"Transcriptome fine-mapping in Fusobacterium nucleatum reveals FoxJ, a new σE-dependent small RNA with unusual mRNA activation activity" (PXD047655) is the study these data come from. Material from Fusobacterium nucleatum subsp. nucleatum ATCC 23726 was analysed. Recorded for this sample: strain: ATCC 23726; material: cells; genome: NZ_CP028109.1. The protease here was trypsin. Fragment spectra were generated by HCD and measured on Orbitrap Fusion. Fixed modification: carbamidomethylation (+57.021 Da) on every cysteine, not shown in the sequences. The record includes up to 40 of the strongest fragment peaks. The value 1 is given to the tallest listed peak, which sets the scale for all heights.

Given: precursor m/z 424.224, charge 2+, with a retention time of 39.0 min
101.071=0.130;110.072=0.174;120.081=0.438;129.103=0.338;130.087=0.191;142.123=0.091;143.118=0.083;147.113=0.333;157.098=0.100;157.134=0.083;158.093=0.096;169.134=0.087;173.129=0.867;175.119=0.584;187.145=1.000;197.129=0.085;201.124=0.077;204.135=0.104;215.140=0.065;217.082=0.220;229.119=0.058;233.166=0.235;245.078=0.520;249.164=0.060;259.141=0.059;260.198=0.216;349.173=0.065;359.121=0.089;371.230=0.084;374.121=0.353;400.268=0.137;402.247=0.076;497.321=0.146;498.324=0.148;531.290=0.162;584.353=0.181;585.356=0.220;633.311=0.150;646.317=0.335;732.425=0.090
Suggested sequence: TIEEDLK
Probability correct: 0.50
Next best: TIDEEIK, 0.05; something else, 0.45
Matched peaks under the best match:
mz,ion
129.103,y(1)-H2O
130.087,y(1)-NH3
147.113,y(1)
187.145,a(2)
197.129,b(2)-H2O
215.140,b(2)
260.198,y(2)
374.121,int(EED)
633.311,y(5)